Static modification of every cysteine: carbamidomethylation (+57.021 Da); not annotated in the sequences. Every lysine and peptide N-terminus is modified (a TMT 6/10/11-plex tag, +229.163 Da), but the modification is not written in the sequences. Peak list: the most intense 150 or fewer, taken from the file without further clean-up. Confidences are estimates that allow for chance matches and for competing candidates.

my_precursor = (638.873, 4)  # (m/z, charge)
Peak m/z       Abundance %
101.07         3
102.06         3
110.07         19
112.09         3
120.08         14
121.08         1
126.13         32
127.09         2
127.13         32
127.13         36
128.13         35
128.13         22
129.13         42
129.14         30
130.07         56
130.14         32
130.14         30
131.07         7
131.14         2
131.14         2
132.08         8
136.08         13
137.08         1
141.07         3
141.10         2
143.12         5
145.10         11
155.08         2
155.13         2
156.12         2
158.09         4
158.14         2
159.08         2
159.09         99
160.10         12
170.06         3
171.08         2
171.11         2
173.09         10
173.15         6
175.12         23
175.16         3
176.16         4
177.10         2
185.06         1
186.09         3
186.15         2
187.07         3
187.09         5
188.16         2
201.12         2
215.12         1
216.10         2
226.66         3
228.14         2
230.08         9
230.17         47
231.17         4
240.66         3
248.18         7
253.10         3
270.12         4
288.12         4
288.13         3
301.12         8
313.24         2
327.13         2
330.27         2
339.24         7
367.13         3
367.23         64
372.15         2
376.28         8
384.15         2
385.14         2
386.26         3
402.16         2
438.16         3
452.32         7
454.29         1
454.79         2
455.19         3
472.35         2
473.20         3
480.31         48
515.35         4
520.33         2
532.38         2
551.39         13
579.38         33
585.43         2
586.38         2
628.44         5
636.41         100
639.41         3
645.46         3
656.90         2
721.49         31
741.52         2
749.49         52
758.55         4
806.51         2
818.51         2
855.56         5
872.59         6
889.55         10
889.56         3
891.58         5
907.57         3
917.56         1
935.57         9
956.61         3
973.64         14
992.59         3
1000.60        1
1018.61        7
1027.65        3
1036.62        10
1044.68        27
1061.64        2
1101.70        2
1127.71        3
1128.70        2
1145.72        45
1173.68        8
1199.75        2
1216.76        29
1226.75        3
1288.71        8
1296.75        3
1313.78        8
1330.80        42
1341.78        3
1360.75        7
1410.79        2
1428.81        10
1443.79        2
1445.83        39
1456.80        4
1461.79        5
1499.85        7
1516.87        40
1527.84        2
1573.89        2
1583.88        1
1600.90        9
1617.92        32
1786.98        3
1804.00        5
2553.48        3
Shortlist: {"HLVGLWTADNATATNLLKR": 0.99}
Modifications: only the fixed ones
Chemical formula: C109[13C]8H192N30[15N]2O31
Calculated monoisotopic mass: 2551.4640 Da
Matched intensity: 82%
Backbone bonds with an ion: 18 of 18
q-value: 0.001
Protein's organism: Homo sapiens
Observed mass: 2551.463 Da
Interpreted peaks: 636.41 = b4 | 159.09 = imm. W | 367.23 = b1 | 749.49 = b5 | 480.31 = b2 | 230.17 = tag ion | 1145.72 = y8 | 129.13 = tag reporter | 1330.80 = y10 | 1516.87 = y12 | 1445.83 = y11 | 127.13 = tag reporter | 128.13 = tag reporter | 579.38 = b3 | 127.13 = tag reporter | 126.13 = tag reporter | 1617.92 = y13 | 130.14 = tag reporter | 721.49 = a5 | 129.14 = tag reporter | 130.14 = tag reporter | 1216.76 = y9 | 1044.68 = y7 | 175.12 = y1 | 128.13 = tag reporter | 110.07 = imm. H | 973.64 = y6 | 551.39 = a3 | 160.10 = imm. W iso1 | 145.10 = TA-28 internal | 173.09 = TA internal | 1428.81 = y11-17 | 1036.62 = b7 | 1600.90 = y13-17 | 935.57 = b6 | 230.08 = DN internal | 1313.78 = y10-17 | 301.12 = ADN internal | 1499.85 = y12-17 | 339.24 = a1 | 1018.61 = b7-18 | 452.32 = a2 | 872.59 = y5 | 143.12 = GL-28 internal | 855.56 = y5-17 | 1804.00 = y14 | 628.44 = y3-17 | 515.35 = y2-17 | 158.09 = y1-17 | 231.17 = tag ion iso1 | 270.12 = WT-18 internal | 288.12 = TAD internal | 758.55 = y4 | 956.61 = y6-17 | 288.13 = WT internal | 907.57 = a6 | 1027.65 = y7-17 | 186.09 = NA internal | 240.66 = b2(2+) | 187.07 = AD internal | 1127.71 = y8-18 | 645.46 = y3 | 112.09 = imm. R-17 | 1786.98 = y14-17 | 131.14 = tag reporter | 372.15 = ADNA internal | 402.16 = TADN internal | 159.08 = AD-28 internal | 532.38 = y2 | 656.90 = y10-18(2+) | 155.08 = TA-18 internal | 171.11 = GL internal | 131.14 = tag reporter | 228.14 = NL internal | 741.52 = y4-17 | 216.10 = TN internal | 917.56 = b6-18

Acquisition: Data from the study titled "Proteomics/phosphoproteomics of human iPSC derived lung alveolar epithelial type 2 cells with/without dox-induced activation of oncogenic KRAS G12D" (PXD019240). Sampled organism(s): Homo sapiens. Sample conditions: strain: iPSC line with NKX2-1 GFP and SFTPC tdTomato reporters; material: iPSC-derived alveolar epithelial type 2 cells; genotype: doxycycline-inducible KRAS G12D in AAVS1; extract: whole proteome; tmt mix: doxycycline vs vehicle. Proteins were proteolysed with trypsin. Data acquired on Q Exactive HF-X. Fragments with a clear isotope pattern were recalculated as singly charged ions.